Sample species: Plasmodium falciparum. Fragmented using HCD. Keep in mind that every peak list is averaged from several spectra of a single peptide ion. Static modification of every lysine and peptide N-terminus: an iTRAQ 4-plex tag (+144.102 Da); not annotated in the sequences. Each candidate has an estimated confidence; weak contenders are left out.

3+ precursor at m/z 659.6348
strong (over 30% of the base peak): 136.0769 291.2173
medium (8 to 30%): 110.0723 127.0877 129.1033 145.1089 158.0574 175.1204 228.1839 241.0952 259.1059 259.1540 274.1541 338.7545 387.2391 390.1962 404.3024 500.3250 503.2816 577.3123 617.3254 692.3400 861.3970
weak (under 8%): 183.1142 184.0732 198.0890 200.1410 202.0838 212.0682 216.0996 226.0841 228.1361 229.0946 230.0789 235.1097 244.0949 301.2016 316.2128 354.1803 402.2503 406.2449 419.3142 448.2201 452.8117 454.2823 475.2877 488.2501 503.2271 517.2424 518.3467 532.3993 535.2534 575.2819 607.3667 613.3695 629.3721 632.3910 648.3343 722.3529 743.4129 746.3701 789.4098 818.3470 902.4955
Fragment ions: 291.2173 y1 +K; 406.2449 y2 +D; 577.3123 y4 +GN; 692.3400 y5 +D; 259.1540 b1 +N; 390.1962 b2 +M; 503.2816 b3 +L; 617.3254 b4 +N; 746.3701 b5 +E; 861.3970 b6 +D; 475.2877 a3; 136.0769 immonium Y; 145.1089 intact tag
Top hit: NMLNEDFNYDGNDK
Match confidence: 0.99
Modifications: only the fixed ones
Calculated monoisotopic mass: 1975.8825 Da
Intensity explained: 43%
Backbone bonds with an ion: 10 of 13
Stretches of unproven order: F7-Y9, G11-N12